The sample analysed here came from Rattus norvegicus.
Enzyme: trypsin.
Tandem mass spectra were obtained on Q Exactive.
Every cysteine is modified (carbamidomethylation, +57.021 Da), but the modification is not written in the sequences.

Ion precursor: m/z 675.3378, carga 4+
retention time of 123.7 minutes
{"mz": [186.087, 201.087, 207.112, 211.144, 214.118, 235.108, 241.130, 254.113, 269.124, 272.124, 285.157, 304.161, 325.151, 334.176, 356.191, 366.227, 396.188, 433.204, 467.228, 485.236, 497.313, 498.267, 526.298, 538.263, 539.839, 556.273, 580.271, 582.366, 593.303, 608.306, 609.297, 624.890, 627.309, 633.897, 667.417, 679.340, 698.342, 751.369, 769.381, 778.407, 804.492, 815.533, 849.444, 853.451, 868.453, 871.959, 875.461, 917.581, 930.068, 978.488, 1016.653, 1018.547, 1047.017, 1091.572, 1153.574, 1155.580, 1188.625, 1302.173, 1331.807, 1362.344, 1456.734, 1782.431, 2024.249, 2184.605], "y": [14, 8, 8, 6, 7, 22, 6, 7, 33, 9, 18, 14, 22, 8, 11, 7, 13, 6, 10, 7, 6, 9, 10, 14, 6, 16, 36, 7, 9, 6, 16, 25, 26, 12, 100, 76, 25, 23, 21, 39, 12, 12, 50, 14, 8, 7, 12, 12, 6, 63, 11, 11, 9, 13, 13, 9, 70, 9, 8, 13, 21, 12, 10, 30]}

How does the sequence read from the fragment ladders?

The precursor ion at m/z 675.3378 carries charge 4+, so its neutral mass is 2697.322 Da.

Here is the y series, read from the C-terminus and starting from water plus a proton (19.018):
y2 304.161: +285.143 = a mass that would fit E + R, or V + W
y3 433.204: +129.043 = E
y4 580.271: +147.067 = F
y5 679.340: +99.069 = V
y6 778.407: +99.067 = V
y7 849.444: +71.037 = A
y8 978.488: +129.044 = E
y9 1091.572: +113.084 = L/I
y10 1188.625: +97.053 = P
y? 1456.734: +268.109 = a mass that would fit H + M
From: last y ion; to: whole peptide (MH+); difference: 1241.60 = a gap (residues unknown)

The b series goes from the N-terminus, and its starting value is a proton (1.007):
b2 201.087: +200.080 = a mass that would fit A + E
b3 272.124: +71.037 = A
b? 485.236: +213.112 = a mass that would fit G + R, or N + V
b? 556.273: +71.037 = A
b? 627.309: +71.036 = A
b? 698.342: +71.033 = A
b? 769.381: +71.039 = A
b? 868.453: +99.072 = V

Joining the ladders at b 868.453 and y 1456.734: 374.15 = a gap (residues unknown)

So far the sequence reads {200.080}A{213.112}AAAAV{374.15}{268.109}PLEAVVFE{285.143}, with masses in place of the unread parts. Each L may be isoleucine.

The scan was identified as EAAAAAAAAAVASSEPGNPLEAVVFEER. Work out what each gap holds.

200.080 = EA (calculated 200.080)
213.112 = AAA (calculated 213.111)
374.15 = ASSE (calculated 374.144)
268.109 = PGN (calculated 268.117)
285.143 = ER (calculated 285.144)
Calculated mass 2697.325 Da; observed 2697.322 Da.

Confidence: 0.99
Identified fragments: y2 = 304.161, y3 = 433.204, y4 = 580.271, y5 = 679.340, y6 = 778.407, y7 = 849.444, y8 = 978.488, y9 = 1091.572, y10 = 1188.625, y13 = 1456.734, b2 = 201.087, b3 = 272.124, b6 = 485.236, b7 = 556.273, b8 = 627.309, b9 = 698.342, b10 = 769.381, b11 = 868.453, b3-18 = 254.113, b4-18 = 325.151, b5-18 = 396.188, b6-18 = 467.228, b7-18 = 538.263, b8-18 = 609.297, b10-18 = 751.369, internal-PL = 211.144, internal-AAA = 214.118, internal-PGN = 269.124, internal-AAAA = 285.157, internal-PGNPLE = 608.306